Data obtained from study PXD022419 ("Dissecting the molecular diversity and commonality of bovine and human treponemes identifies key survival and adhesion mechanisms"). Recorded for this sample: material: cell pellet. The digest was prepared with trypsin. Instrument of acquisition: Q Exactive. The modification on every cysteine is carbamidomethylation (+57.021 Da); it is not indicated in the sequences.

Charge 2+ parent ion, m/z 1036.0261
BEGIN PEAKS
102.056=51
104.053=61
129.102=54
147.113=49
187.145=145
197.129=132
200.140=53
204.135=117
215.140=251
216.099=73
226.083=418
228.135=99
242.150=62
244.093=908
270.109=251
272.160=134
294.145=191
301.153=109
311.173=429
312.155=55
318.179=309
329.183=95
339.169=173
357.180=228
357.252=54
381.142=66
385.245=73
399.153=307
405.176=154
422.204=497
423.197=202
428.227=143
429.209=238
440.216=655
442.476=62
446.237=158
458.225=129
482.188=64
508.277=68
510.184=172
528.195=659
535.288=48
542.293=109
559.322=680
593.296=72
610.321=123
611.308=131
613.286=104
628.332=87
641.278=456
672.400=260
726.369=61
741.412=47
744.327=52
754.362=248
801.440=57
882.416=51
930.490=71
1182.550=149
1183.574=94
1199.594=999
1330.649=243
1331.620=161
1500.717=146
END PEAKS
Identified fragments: 147.113 is y1, 204.135 is y2, 318.179 is y3, 446.237 is y4, 559.322 is y5, 672.400 is y6, 801.440 is y7, 930.490 is y8, 1199.594 is y11, 1330.649 is y12, 244.093 is b2, 357.180 is b3, 458.225 is b4, 628.332 is b6, 741.412 is b7, 129.102 is y1-H2O, 301.153 is y3-NH3, 428.227 is y4-H2O, 429.209 is y4-NH3, 542.293 is y5-NH3, 1182.550 is y11-NH3, 226.083 is b2-H2O, 339.169 is b3-H2O, 440.216 is b4-H2O, 610.321 is b6-H2O, 611.308 is b6-NH3, 102.056 is a1, 216.099 is a2, 329.183 is a3, 187.145 is IT-CO internal, 197.129 is IT-H2O internal, 200.140 is NI-CO internal, 215.140 is IT internal, 228.135 is NI internal, 242.150 is LQ internal, 270.109 is PGD internal, 272.160 is TIG internal, 385.245 is ITIG internal, 399.153 is PGDE internal, 528.195 is PGDEE internal, 641.278 is PGDEEI internal, 104.053 is immonium M
Suggested sequence: ENITIGIMPGDEEILQNGK
Assignment confidence: 99%
Modifications: none
Molecular formula: C88H147N23O32S
Calculated monoisotopic mass: 2070.0303 Da
Mass error: +3.5 ppm
Neutral mass: 2070.038 Da
Order taken from the database: E1-N2, I5-G6, P9-D11